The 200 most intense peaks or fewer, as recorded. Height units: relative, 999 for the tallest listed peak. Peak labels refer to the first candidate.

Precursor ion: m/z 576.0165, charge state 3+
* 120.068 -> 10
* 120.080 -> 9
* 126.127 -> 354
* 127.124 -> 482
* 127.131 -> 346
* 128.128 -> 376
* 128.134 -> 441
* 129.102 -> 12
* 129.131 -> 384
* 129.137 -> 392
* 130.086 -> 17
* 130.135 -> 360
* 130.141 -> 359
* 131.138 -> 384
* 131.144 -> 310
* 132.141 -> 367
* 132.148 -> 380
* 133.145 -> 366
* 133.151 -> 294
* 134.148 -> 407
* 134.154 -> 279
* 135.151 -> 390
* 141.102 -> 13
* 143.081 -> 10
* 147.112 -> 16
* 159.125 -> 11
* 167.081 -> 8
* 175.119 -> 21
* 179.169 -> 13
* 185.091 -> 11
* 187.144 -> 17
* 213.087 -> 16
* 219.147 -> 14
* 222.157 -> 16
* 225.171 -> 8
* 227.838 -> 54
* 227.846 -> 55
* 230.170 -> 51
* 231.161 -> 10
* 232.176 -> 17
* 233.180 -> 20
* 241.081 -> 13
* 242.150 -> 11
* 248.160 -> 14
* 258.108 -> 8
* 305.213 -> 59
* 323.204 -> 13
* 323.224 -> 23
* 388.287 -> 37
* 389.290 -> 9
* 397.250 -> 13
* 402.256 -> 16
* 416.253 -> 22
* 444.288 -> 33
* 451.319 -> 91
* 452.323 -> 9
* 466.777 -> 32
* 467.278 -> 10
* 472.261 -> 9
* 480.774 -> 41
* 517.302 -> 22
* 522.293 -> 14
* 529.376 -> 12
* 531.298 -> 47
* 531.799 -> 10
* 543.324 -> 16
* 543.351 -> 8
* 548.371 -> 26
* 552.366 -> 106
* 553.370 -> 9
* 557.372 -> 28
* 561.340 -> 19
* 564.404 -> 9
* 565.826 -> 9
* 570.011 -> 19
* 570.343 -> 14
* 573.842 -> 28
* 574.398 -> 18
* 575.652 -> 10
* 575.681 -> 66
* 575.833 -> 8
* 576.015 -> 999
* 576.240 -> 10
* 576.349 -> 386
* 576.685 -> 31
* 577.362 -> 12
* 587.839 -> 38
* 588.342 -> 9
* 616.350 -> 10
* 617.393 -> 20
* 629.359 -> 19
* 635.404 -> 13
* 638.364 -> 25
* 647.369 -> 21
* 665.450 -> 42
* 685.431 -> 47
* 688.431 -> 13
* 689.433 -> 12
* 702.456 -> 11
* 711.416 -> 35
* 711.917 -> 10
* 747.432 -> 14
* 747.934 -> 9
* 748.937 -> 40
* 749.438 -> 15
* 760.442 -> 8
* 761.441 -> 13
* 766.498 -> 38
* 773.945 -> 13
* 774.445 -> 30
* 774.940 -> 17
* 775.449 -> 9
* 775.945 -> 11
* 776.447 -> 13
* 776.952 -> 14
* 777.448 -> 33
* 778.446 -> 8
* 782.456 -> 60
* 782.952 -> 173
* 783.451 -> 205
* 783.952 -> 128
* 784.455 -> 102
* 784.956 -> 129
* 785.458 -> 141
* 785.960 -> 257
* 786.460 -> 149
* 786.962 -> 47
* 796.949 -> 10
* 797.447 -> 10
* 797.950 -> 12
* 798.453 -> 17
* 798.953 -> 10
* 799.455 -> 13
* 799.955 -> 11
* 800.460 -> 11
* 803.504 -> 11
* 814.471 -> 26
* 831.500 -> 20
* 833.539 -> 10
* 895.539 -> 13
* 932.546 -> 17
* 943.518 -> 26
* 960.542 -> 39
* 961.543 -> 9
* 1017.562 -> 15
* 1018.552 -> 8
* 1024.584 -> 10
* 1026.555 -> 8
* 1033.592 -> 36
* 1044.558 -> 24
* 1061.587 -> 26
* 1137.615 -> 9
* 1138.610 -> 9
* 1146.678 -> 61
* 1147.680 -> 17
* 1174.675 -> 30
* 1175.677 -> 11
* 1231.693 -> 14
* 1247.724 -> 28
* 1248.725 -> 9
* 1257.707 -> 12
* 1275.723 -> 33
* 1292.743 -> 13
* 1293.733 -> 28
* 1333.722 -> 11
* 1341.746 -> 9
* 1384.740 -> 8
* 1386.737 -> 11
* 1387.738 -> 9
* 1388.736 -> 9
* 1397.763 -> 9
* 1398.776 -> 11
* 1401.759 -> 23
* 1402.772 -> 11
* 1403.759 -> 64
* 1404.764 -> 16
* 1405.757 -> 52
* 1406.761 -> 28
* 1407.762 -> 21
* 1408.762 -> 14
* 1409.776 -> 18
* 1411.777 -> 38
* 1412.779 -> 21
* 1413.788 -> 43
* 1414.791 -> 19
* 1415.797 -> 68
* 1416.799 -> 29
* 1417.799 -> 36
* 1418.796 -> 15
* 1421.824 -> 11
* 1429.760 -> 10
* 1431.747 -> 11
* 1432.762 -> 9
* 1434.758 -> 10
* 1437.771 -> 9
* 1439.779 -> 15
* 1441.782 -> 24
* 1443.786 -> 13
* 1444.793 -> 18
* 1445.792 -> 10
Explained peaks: 126.127 (reporter ion), 127.124 (reporter ion), 127.131 (reporter ion), 128.128 (reporter ion), 128.134 (reporter ion), 129.131 (reporter ion), 129.137 (reporter ion), 130.135 (reporter ion), 130.141 (reporter ion), 131.138 (reporter ion), 131.144 (reporter ion), 132.141 (reporter ion), 132.148 (reporter ion), 133.145 (reporter ion), 133.151 (reporter ion), 134.148 (reporter ion), 134.154 (reporter ion), 135.151 (reporter ion), 231.161 (b1++), 305.213 (cleaved tag), 416.253 (b4++), 451.319 (y1), 452.323 (y1 isotope), 472.261 (b5-NH3++), 480.774 (b5++), 522.293 (b6-H2O++), 531.298 (b6++), 531.799 (b6++ isotope), 552.366 (y2), 553.370 (y2 isotope), 557.372 (b2-NH3), 570.011 (parent-H2O+++), 570.343 (parent-H2O+++ isotope), 574.398 (b2), 576.015 (parent+++), 576.349 (parent+++ isotope), 576.685 (parent+++ 2nd isotope), 587.839 (b7++), 588.342 (b7++ isotope), 629.359 (b8-H2O++), 638.364 (b8++), 665.450 (y3), 685.431 (b3-NH3), 702.456 (b3), 766.498 (y4), 803.504 (a4), 814.471 (b4-NH3), 831.500 (b4), 895.539 (y5), 932.546 (a5), 943.518 (b5-NH3), 960.542 (b5), 961.543 (b5 isotope), 1024.584 (y6), 1033.592 (a6), 1044.558 (b6-NH3), 1061.587 (b6), 1146.678 (a7), 1147.680 (a7 isotope), 1174.675 (b7), 1175.677 (b7 isotope), 1247.724 (y8-H2O), 1248.725 (y8-H2O isotope), 1257.707 (b8-H2O), 1275.723 (b8)
Possible identities:
1. (+304.21)-RLQEETLTK(+304.21) - near certain
PTMs: a TMTpro tag on the N-terminus and a TMTpro tag on K9
Calculated monoisotopic mass: 1725.0282 Da
Error: -0.3 ppm
Species: Homo sapiens
Precursor neutral mass: 1725.028 Da
Order taken from the database: none

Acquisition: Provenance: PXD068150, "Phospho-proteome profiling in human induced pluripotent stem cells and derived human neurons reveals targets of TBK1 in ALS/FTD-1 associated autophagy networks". The specimen is from Homo sapiens. Protein cleavage by trypsin. Acquired with HCD fragmentation.